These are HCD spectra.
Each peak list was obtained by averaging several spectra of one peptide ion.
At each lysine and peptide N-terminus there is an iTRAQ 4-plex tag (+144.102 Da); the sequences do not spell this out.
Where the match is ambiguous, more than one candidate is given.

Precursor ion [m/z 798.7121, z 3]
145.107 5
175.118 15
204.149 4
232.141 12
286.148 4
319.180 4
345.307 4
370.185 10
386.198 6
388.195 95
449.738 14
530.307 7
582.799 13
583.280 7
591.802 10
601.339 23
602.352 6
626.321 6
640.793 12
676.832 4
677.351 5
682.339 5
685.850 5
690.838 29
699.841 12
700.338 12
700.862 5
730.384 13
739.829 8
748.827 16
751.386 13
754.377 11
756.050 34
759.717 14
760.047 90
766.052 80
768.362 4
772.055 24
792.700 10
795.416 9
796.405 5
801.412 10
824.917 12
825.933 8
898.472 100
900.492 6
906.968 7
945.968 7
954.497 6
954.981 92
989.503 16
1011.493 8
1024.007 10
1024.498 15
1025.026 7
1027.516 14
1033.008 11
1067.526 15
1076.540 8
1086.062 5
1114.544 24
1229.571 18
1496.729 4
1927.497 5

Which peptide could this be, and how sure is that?
1) SSS(ph)PYFKDSEPAEAGGIQR [0.98]

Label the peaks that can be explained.
mz,ion
898.47,y(9)
388.20,b(3)-98
954.98,y(16)^2
766.05,p-98^3
1114.54,y(11)
601.34,y(6)
1229.57,y(12)
748.83,b(10)^2
989.50,y(17)-98^2
175.12,y(1)
449.74,y(9)^2
1027.52,y(10)
730.38,y(7)
751.39,y(13)^2
824.92,y(14)^2
232.14,b(1)
700.34,b(10)-98^2 M+1
640.79,b(8)^2
699.84,b(10)-98^2
1033.01,y(18)-98^2
591.80,b(8)-98^2
801.41,y(8)
792.70,p-18^3
795.42,internal PYFKD
739.83,b(10)-18^2
530.31,y(5)
945.97,y(16)-18^2
583.28,b(7)^2
602.35,y(6) M+1
145.11,cleaved tag
286.15,y(2)-17
204.15,a(1)

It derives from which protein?
Sorting nexin-9 (Snx9, Q91VH2), residues 173 to 191.